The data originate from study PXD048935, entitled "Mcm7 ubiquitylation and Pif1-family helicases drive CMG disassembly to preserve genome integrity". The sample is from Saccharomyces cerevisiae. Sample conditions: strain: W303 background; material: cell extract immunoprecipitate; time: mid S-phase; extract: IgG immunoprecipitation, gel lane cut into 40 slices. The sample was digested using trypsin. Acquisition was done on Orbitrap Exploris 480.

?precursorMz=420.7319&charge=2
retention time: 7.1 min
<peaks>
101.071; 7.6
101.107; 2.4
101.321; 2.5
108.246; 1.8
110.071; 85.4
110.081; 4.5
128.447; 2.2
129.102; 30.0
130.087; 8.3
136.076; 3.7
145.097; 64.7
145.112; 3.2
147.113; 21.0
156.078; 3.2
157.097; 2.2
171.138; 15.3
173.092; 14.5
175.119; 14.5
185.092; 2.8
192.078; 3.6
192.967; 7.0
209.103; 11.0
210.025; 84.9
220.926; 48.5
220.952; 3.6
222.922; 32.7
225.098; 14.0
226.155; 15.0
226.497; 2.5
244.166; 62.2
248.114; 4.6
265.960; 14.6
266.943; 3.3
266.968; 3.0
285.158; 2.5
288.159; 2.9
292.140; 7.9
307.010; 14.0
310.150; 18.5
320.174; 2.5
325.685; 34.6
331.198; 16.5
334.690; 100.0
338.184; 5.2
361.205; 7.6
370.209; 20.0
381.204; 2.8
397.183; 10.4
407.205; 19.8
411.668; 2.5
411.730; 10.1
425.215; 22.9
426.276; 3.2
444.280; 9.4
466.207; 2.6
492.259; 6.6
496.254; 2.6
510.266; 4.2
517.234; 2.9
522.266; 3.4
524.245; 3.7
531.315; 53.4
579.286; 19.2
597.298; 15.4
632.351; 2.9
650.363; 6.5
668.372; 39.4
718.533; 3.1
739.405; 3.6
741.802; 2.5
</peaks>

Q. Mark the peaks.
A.
mz,ion
334.690,y6++
110.071,immonium H
145.097,a2
244.166,y2
531.315,y5
668.372,y6
325.685,y6-H2O++
129.102,y1-H2O
425.215,int(HSLS)
147.113,y1
370.209,y7++
579.286,b6-H2O
310.150,b3
331.198,y3
597.298,b6
226.155,y2-H2O
173.092,b2
225.098,int(HS)
209.103,int(AH)
397.183,b4
411.730,p-H2O++
444.280,y4
130.087,y1-NH3
292.140,b3-H2O
361.205,y7-H2O++
492.259,b5-H2O
650.363,y6-H2O
338.184,int(HSL)
510.266,b5
739.405,y7
426.276,y4-H2O
185.092,int(SP)
320.174,int(HSL-H2O)
101.107,immonium K
157.097,int(SP-CO)

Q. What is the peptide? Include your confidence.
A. TAHSLSPK
Posterior probability: 99%
Lower-ranked matches: nothing close

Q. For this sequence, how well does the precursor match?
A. Calculated m/z 420.7323 implies an error of -1.0 ppm.

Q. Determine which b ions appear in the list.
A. b2, b3, b4, b5 and b6.